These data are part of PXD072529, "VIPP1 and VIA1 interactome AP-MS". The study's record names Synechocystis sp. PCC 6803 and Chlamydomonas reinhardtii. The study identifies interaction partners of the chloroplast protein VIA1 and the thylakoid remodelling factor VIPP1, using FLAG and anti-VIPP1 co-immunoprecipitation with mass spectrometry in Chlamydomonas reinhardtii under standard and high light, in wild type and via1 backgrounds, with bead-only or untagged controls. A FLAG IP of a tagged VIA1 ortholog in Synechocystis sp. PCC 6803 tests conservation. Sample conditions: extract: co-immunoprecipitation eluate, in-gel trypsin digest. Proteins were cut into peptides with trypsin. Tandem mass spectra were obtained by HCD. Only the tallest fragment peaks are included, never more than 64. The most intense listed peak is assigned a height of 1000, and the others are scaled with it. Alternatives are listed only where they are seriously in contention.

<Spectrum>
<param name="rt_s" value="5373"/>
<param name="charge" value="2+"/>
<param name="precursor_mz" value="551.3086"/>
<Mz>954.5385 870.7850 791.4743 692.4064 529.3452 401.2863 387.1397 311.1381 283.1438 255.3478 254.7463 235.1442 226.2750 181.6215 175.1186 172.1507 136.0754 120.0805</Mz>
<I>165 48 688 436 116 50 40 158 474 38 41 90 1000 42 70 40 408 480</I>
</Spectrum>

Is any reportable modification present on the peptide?
No, there is none to report.

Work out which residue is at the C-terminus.
It is arginine (R).

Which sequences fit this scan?
1) FYVYQLLR [0.99]

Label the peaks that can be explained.
imm F 120.0805 | imm Y 136.0754 | y1 175.1186 | a2 283.1438 | b2 311.1381 | y3 401.2863 | y4 529.3452 | y5 692.4064 | y6 791.4743 | y7 954.5385

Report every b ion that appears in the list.
b2.

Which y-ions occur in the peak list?
y1, y3, y4, y5, y6 and y7.

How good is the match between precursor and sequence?
A theoretical m/z of 551.3082 puts the error at +0.7 ppm.

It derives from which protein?
non-specific serine/threonine protein kinase (CHLRE_14g619166v5, A0A2K3CXV1, Chlamydomonas reinhardtii), residues 145 to 152.